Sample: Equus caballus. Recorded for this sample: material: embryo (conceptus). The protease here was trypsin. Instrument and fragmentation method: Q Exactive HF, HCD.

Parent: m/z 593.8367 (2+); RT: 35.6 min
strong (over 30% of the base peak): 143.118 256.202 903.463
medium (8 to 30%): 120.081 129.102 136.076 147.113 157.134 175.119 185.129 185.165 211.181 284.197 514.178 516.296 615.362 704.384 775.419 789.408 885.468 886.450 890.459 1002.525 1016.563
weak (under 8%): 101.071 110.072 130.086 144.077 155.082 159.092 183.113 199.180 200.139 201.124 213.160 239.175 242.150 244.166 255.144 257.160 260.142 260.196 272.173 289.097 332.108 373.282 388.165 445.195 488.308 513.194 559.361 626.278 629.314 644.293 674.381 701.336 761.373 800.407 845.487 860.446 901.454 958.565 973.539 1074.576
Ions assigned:
ion	m/z
y1+ +K	147.11
y2+ +L	260.20
y3+ +L	373.28
y4+ +D	488.31
y6+ +SE	704.38
y7+ +A	775.42
y9+ +LQ	1016.56
b2+ +(cam)-LL	284.20
y1-H2O+	129.10
y1-NH3+	130.09
y8-H2O+	885.47
y8-NH3+	886.45
a1+	143.12
a2+	256.20
int(LQ)	242.15
int(SED)	332.11
int(SEDL)	445.20
immonium Q	101.07
Leading candidate: (cam)-LLQASEDLLK
P(correct): 75%
Other contenders: n/a
Neutral mass: 1185.659 Da